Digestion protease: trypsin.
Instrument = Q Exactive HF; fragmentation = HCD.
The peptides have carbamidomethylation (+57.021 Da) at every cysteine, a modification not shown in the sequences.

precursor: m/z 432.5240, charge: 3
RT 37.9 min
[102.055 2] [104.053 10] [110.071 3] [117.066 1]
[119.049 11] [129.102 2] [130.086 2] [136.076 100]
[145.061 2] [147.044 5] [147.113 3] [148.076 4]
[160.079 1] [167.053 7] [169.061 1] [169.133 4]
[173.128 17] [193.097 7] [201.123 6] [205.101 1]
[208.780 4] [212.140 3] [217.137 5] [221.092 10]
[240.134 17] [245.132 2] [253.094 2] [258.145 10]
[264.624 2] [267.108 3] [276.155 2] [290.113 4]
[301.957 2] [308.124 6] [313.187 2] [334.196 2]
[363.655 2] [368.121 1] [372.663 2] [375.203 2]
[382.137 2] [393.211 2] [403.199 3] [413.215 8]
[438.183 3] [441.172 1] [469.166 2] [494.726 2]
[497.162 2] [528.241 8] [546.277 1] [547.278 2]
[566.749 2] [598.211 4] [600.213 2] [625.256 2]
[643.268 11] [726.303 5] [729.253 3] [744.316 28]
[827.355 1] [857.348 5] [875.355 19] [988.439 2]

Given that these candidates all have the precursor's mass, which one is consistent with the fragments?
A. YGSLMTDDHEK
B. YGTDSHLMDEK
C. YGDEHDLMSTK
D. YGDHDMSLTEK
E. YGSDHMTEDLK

Choice A (YGSLMTDDHEK). Matching b and y ions: 15 for A, 4 for B, 3 for C, 4 for D and 6 for E.

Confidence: confident
Matched peaks:
m/z 102.055: imm E
m/z 104.053: imm M
m/z 110.071: imm H
m/z 117.066: int. GS-28
m/z 129.102: y1-18
m/z 130.086: y1-17
m/z 136.076: imm Y
m/z 145.061: int. GS
m/z 147.113: y1
m/z 173.128: int. SL-28
m/z 193.097: a2
m/z 201.123: int. SL
m/z 217.137: int. LM-28
m/z 221.092: b2
m/z 245.132: int. LM
m/z 253.094: int. DH
m/z 258.145: y2-18
m/z 264.624: y4(2+)
m/z 267.108: int. HE
m/z 276.155: y2
m/z 290.113: b3-18
m/z 308.124: b3
m/z 363.655: y6-18(2+)
m/z 368.121: int. DDH
m/z 372.663: y6(2+)
m/z 382.137: int. DHE
m/z 403.199: b4-18
m/z 413.215: y3
m/z 438.183: y7(2+)
m/z 469.166: int. TDDH
m/z 494.726: y8(2+)
m/z 497.162: int. DDHE
m/z 528.241: y4
m/z 566.749: y10(2+)
m/z 625.256: y5-18
m/z 643.268: y5
m/z 726.303: y6-18
m/z 744.316: y6
m/z 857.348: y7-18
m/z 875.355: y7
m/z 988.439: y8